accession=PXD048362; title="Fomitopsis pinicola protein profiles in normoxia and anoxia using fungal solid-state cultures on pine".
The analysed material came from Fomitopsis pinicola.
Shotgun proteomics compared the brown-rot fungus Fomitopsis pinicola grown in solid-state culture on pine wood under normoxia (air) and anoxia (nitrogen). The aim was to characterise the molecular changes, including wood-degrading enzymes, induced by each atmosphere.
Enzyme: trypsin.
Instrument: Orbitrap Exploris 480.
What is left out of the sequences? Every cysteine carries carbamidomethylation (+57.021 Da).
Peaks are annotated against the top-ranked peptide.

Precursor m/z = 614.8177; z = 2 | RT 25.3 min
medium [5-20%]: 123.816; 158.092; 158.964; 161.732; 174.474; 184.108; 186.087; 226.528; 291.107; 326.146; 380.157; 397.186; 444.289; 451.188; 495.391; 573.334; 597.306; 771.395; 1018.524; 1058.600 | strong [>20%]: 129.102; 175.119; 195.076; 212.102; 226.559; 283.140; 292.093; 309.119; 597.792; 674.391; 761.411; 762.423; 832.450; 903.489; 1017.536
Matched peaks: 175.119 is y1, 444.289 is y4, 573.334 is y5, 674.391 is y6, 761.411 is y7, 832.450 is y8, 903.489 is y9, 1017.536 is y10, 212.102 is b2, 326.146 is b3, 397.186 is b4, 158.092 is y1-NH3, 195.076 is b2-NH3, 309.119 is b3-NH3, 380.157 is b4-NH3, 451.188 is b5-NH3, 184.108 is a2, 186.087 is internal NA, 283.140 is internal PNA
Ranking:
#1 NPNAASTEGLVR, probability 99%
Modified residues: none
Elemental formula: C50H85N17O19
Theoretical neutral mass: 1227.6208 Da
Residues the ladder does not order: N1-P2, G9-V11